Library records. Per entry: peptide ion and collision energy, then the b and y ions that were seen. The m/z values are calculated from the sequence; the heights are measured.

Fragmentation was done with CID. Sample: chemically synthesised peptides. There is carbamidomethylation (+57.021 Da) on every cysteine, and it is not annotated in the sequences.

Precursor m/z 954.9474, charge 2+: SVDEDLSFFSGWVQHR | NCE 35
302.135=20 [b3]
312.178=70 [y2]
431.177=20 [b4]
440.236=180 [y3]
508.757=30 [y8^2]
539.305=280 [y4]
546.204=80 [b5]
582.291=30 [y9^2]
625.807=50 [y10^2]
659.288=90 [b6]
682.349=180 [y11^2]
725.384=160 [y5]
739.862=140 [y12^2]
746.320=240 [b7]
782.406=629 [y6]
804.384=360 [y13^2]
861.897=350 [y14^2]
867.892=80 [b15^2]
869.438=859 [y7]
893.389=60 [b8]
911.431=80 [y15^2]
1016.506=999 [y8]
1040.457=50 [b9]
1127.489=50 [b10]
1163.574=709 [y9]
1184.511=40 [b11]
1250.607=969 [y10]
1363.691=230 [y11]
1370.590=50 [b12]
1469.658=80 [b13]
1478.718=80 [y12]
1597.717=50 [b14]
1734.776=190 [b15]

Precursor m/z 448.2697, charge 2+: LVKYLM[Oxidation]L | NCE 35
132.102=20 [y1]
213.160=310 [b2]
279.137=120 [y2]
341.255=30 [b3]
382.722=420 [b6^2]
392.221=40 [y3]
504.318=20 [b4]
555.285=100 [y4]
617.402=110 [b5]
683.380=999 [y5]
764.438=170 [b6]
782.448=70 [y6]

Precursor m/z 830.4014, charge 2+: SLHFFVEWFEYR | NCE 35
338.182=270 [y2]
366.197=10 [b6^2]
467.225=60 [y3]
485.251=120 [b4]
588.280=10 [y8^2]
614.293=150 [y4]
632.319=120 [b5]
661.814=20 [y9^2]
730.343=999 [y10^2]
731.388=220 [b6]
786.885=50 [y11^2]
800.373=270 [y5]
860.430=140 [b7]
929.415=310 [y6]
1028.484=320 [y7]
1046.509=80 [b8]
1175.552=549 [y8]
1193.578=60 [b9]
1322.620=519 [y9]
1485.684=30 [b11]